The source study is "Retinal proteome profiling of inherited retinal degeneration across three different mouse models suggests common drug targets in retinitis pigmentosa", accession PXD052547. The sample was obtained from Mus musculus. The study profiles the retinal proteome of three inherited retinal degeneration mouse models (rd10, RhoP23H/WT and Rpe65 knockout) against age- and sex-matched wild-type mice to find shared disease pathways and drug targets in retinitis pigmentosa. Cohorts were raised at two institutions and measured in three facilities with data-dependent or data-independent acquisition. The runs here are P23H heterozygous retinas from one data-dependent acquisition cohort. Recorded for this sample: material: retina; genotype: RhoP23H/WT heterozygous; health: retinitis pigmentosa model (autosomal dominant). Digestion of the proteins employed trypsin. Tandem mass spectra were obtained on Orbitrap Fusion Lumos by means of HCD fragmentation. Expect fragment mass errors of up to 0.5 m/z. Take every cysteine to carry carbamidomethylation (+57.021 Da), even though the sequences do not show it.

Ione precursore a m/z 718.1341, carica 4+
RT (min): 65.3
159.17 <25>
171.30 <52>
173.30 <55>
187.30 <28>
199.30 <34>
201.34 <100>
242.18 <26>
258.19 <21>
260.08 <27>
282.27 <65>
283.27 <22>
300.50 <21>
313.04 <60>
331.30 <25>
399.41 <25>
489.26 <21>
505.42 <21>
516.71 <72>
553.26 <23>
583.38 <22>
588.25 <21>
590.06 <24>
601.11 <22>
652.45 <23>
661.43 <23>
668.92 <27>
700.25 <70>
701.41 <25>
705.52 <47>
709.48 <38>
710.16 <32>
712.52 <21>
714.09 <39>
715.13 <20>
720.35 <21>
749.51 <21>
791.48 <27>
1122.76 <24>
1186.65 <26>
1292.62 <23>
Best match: ISVVVETVYTHVLHPYPTQ[+0.9840]ITQSEK - possible; alternatively ISVVVETVYTHVLHPYPTQITQSEK via the M+1 peak - unlikely; alternatively ISVVVETVYTHVLHPYPTQITQ[+0.9840]SEK - unlikely
Neutral mass: 2868.507 Da
Marked peaks (first sequence):
m/z 173.30: a2
m/z 201.34: b2
m/z 258.19: y2-H2O
m/z 282.27: b3-H2O
m/z 300.50: b3
m/z 399.41: b4
m/z 705.52: y6
m/z 714.09: p-H2O(4+)
m/z 1186.65: y20(2+)
m/z 1292.62: y11